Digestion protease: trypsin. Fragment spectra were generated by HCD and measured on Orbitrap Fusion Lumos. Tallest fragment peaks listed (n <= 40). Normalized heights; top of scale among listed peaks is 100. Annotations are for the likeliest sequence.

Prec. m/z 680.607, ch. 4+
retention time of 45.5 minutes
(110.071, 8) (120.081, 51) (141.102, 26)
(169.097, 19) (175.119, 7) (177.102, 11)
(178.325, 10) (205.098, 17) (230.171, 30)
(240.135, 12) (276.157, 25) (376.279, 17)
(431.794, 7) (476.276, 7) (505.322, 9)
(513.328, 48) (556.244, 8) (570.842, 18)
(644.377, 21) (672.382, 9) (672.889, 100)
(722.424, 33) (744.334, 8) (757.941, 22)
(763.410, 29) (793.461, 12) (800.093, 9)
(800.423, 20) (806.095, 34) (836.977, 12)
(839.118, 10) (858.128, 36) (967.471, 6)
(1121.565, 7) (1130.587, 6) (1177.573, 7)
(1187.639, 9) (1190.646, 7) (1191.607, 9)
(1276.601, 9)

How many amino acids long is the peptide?
The peptide is 20 residues long.

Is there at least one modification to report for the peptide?
Yes, the peptide bears a TMT 6/10/11-plex tag on K18 and a TMT 6/10/11-plex tag on K20.

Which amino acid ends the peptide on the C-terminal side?
It is lysine (K).

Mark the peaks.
{"y7++": 672.889, "imm F": 120.081, "y4++": 513.328, "y19+++": 858.128, "y17+++": 806.095, "y8++": 722.424, "whole tag": 230.171, "y16+++": 763.410, "y9++": 757.941, "y6++": 644.377, "y5++": 570.842, "y1": 376.279, "b2": 205.098, "y11++": 836.977, "y10++": 793.461, "a2": 177.102, "y18+++": 839.118, "b12": 1276.601, "y2": 505.322, "y3++": 431.794}

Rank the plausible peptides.
FGVQSERQDSAAVGFDYK[TMT6plex]EK[TMT6plex]
Confidence in the match: 0.99

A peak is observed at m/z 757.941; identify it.
The signal at m/z 757.941 is annotated y9++: the last 9 residues (AVGFDYKEK), charge 2+.